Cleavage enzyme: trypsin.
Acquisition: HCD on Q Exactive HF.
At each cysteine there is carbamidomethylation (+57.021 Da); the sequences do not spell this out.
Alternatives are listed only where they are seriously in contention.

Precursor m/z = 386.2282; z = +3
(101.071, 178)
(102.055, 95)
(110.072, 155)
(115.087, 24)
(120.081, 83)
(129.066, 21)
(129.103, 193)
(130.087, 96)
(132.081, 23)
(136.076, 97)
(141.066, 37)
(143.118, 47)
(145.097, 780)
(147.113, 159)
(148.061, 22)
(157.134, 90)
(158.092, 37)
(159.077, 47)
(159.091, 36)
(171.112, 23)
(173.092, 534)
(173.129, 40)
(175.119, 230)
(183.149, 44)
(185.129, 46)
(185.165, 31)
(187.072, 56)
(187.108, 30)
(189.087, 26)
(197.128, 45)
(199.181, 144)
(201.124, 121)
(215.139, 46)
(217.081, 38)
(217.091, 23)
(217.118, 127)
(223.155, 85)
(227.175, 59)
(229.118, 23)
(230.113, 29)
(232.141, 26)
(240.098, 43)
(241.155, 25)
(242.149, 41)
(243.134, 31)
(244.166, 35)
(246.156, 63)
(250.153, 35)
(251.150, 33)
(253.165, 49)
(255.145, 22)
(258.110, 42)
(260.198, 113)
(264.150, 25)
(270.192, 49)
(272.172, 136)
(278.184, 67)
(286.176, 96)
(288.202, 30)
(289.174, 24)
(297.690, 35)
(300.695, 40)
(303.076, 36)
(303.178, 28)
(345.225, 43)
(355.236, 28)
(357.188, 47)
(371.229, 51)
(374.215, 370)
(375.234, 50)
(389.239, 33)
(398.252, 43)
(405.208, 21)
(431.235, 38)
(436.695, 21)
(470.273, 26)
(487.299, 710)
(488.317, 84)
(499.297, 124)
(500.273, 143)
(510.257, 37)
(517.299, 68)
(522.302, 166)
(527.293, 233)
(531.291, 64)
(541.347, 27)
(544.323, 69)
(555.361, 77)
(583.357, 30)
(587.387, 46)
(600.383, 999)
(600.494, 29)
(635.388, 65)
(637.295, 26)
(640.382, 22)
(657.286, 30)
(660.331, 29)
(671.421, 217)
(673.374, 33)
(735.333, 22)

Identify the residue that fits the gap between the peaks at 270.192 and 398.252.
The gap comes to 128.060. The residue that fits is glutamine (Q), residue mass 128.059.

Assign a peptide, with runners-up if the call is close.
IRQEIQELK, probability 0.99

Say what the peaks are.
101.071 = imm. Q, 102.055 = imm. E, 129.103 = y1-H2O, 130.087 = y1-NH3, 147.113 = y1, 253.165 = b2-NH3, 255.145 = b4-H2O++, 260.198 = y2, 264.150 = b4++, 270.192 = b2, 371.229 = y3-H2O, 389.239 = y3, 398.252 = b3, 499.297 = y4-H2O, 500.273 = y4-NH3, 517.299 = y4, 522.302 = y8++, 527.293 = b4, 640.382 = b5

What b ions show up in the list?
b2, b3, b4 and b5.